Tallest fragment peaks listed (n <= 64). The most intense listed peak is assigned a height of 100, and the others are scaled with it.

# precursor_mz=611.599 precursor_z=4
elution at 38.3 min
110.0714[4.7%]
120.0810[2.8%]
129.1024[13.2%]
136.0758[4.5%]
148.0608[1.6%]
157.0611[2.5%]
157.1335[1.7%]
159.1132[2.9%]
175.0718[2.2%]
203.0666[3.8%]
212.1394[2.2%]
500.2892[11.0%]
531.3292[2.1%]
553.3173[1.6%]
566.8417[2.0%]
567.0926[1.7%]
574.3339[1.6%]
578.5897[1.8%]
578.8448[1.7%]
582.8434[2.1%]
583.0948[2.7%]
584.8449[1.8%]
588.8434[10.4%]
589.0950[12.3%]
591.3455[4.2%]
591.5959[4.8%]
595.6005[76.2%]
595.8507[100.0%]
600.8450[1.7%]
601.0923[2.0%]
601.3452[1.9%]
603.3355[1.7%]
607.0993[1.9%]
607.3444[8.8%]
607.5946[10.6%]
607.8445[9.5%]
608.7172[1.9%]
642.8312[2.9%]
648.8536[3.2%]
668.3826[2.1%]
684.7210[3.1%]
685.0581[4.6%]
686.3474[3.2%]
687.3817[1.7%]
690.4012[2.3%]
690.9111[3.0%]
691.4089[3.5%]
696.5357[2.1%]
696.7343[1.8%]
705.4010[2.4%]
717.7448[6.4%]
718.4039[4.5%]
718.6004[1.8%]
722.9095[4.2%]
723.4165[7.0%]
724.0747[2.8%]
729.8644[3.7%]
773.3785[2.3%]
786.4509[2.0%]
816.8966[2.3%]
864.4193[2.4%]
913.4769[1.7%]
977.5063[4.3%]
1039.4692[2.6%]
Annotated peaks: 687.3817 (y7+), 786.4509 (y8+), 500.2892 (y10++), 648.8536 (y13++), 705.4010 (y14++), 690.4012 (y19+++), 574.3339 (b9++), 722.9095 (b12++), 553.3173 (b14+++), 723.4165 (b19+++), 212.1394 (b2-CH4SO+), 603.3355 (b5-H2O+), 595.6005 (prec-CH4SO++++), 607.0993 (prec-H2O++++), 607.3444 (prec-NH3++++), 120.0810 (immonium F), 595.8507 (prec-CH4SO++++ isotope), 607.5946 (prec-NH3++++ isotope), 607.8445 (prec-NH3++++ 2nd isotope)
Rank 1: M(+15.99)KVFVTRRIPAEGRVALARAAD
Conf.: good
Formula: C106H183N35O29S | Bond coverage: 7 of 21 | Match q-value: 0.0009 | From protein: Glyoxylate reductase/hydroxypyruvate reductase (GRHPR, Q9UBQ7) | Protein positions: 7-28 | Protein's organism: Homo sapiens | Precursor neutral mass: 2442.367 Da | Order not fixed by the main ion series: M1-V3, F4-R8, P10-E12, G13-R14, A16-R19, A20-D22

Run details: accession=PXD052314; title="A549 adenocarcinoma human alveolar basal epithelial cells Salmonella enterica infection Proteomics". Species listed for the study: Escherichia coli and Homo sapiens. Sample details: strain: A549; material: cells. These peptides were analyzed without prior protease digestion. Instrument: Orbitrap Exploris 480 (fragmentation by HCD).